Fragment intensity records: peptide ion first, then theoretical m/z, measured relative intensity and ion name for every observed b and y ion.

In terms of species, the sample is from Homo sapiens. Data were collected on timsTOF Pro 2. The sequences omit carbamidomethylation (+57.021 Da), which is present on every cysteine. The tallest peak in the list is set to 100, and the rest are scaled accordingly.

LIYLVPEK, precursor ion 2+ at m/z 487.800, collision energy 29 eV
373.208 72 y3
390.239 54 b3
472.277 76 y4
503.323 100 b4
585.361 24 y5
748.424 92 y6

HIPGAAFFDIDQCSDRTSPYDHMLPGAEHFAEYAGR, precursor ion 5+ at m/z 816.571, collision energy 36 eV
251.150 100 b2
466.241 75 y4
475.728 41 y8^2+
478.735 40 b9^2+
547.299 50 b6
595.283 23 y5
652.805 100 y12^2+
666.321 77 y6
694.367 26 b7
709.347 62 y13^2+
813.389 59 y7
841.436 23 b8
843.396 16 y15^2+
950.448 52 y8
956.462 38 b9
1030.968 37 y18^2+
1079.490 11 y9
1304.602 53 y12
1417.686 12 y13

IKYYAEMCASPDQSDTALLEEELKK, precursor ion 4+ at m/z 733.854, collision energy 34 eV
405.250 34 b3
444.755 57 y7^2+
517.334 36 y4
568.313 18 b4
587.340 100 y10^2+
609.270 71 b10^2+
639.350 16 b5
688.369 54 y12^2+
715.310 72 b12^2+
768.393 36 b6
775.420 74 y6
809.912 34 y14^2+
858.439 77 y15^2+
888.504 44 y7
899.433 34 b7
1017.488 36 y18^2+
1059.464 74 b8
1130.501 20 b9
1173.672 74 y10
1217.533 41 b10
1375.731 71 y12

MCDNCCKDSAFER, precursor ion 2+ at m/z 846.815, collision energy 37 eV
292.078 28 b2
451.230 38 y3
521.148 51 b4
522.267 52 y4
609.299 100 y5
681.179 85 b5
724.326 49 y6
852.421 56 y7
1012.452 15 y8
1084.332 43 b8
1171.364 46 b9
1172.482 37 y9
1401.552 13 y11
1518.512 52 b12

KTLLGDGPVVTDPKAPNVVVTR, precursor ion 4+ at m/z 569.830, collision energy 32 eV
375.235 27 y3
391.724 37 b8^2+
456.318 23 b4
474.303 41 y4
492.303 39 y9^2+
513.340 36 b5
540.830 91 y10^2+
573.372 18 y5
628.366 8 b6
648.867 45 y12^2+
685.388 40 b7
687.415 18 y6
711.404 18 b14^2+
747.936 22 y14^2+
784.468 100 y7
855.505 8 y8
881.509 53 b9
882.486 20 y17^2+
1080.652 39 y10
1196.652 20 b12

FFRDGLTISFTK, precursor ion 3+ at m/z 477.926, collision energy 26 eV
248.160 86 y2
395.229 100 y3
482.261 93 y4
569.317 80 y10^2+
595.345 34 y5
623.294 86 b5
642.851 83 y11^2+
643.332 80 b11^2+
736.378 86 b6
837.425 46 b7
981.525 37 y9
1037.542 34 b9

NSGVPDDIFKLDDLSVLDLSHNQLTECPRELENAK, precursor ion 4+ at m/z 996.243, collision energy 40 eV
259.104 45 b3
358.172 73 b4
574.320 50 y5
765.378 68 b14^2+
798.363 17 b8
851.415 100 y14^2+
919.944 85 y15^2+
1077.516 38 y18^2+
1141.071 18 b21^2+
1227.108 67 y21^2+
1245.589 40 y10
1283.650 45 y22^2+
1301.637 18 b12
1341.164 18 y23^2+
1398.677 42 y24^2+
1455.219 50 y25^2+

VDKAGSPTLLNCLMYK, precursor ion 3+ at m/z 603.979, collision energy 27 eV
310.176 78 y2
328.174 46 b7^2+
343.198 30 b3
414.235 37 b4
414.691 22 y6^2+
435.240 63 b9^2+
441.217 100 y3
471.256 53 b5
491.782 49 b10^2+
527.775 84 y8^2+
554.301 45 y4
558.288 68 b6
626.825 55 y10^2+
628.819 34 b12^2+
655.341 43 b7
714.331 93 y5
756.389 37 b8
798.418 39 y14^2+
828.374 74 y6
869.473 66 b9
941.458 54 y7
982.557 16 b10
1054.542 13 y8

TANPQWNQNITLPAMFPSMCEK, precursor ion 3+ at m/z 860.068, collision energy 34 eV
376.159 64 y6^2+
567.227 71 y4
599.259 100 y10^2+
698.326 95 b6
751.311 20 y6
898.380 84 y7
940.427 37 b8
1029.420 46 y8
1167.554 18 b10
1197.510 84 y10
1381.686 39 b12

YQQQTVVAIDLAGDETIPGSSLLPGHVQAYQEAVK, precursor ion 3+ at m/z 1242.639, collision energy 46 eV
317.218 19 y3
420.188 43 b3
548.246 10 b4
649.294 30 b5
748.362 52 b6
847.431 50 b7
918.468 10 b8
940.997 23 y18^2+
1112.584 21 y21^2+
1146.579 10 b10
1172.606 100 y10
1198.608 23 y23^2+
1229.627 35 y11
1290.669 36 y25^2+
1348.182 55 y26^2+
1404.724 37 y27^2+
1440.243 49 y28^2+
1489.777 36 y29^2+
1539.311 10 y30^2+
1589.835 10 y31^2+
1653.865 54 y32^2+

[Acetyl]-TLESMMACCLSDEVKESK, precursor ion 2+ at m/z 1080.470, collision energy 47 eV
363.187 17 y3
386.192 35 b3
473.224 100 b4
491.282 49 y4
590.351 60 y5
604.265 47 b5
719.393 14 y6
735.305 86 b6
806.342 14 b7
921.452 75 y8
1034.536 67 y9
1194.567 71 y10
1239.488 15 b10
1354.598 14 y11
1425.635 54 y12
1556.675 19 y13
1687.716 15 y14

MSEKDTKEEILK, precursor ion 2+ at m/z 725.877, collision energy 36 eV
260.197 55 y2
348.122 94 b3
502.324 84 y4
591.244 100 b5
759.461 67 y6
820.387 81 b7
949.430 38 b8
975.536 48 y8
1103.631 16 y9
1304.640 16 b11